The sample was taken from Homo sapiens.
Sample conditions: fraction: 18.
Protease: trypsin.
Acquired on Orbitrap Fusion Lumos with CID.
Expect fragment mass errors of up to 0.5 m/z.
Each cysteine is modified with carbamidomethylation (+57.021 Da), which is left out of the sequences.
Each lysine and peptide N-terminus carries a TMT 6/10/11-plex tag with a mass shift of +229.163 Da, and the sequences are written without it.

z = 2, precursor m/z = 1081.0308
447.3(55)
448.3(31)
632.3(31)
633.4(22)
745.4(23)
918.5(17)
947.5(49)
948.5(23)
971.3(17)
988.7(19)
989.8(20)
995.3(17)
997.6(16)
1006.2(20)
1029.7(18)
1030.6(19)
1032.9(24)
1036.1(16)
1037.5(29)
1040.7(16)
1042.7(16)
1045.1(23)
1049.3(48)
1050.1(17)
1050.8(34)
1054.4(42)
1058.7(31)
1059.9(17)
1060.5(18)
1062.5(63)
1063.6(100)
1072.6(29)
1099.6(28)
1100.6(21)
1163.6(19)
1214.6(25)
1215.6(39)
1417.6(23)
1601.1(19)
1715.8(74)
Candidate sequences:
#1 CLELSDDTCYLDAK (probable)
PTMs: only the fixed ones
Error: -0.7 ppm
Share of listed intensity explained: 29%
Backbone bonds with an ion: 6 of 13
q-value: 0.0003
Protein: Kelch-like protein 36 (KLHL36, Q8N4N3)
Location: 308-321
Precursor neutral mass: 2160.047 Da
Annotation:
- y_2, 447.3
- b_3, 632.3
- b_4, 745.4
- b_6, 947.5
- b_6 M+1, 948.5
- b_7, 1062.5
- y_7, 1099.6
- y_7 M+1, 1100.6
- b_8, 1163.6
- y_8, 1214.6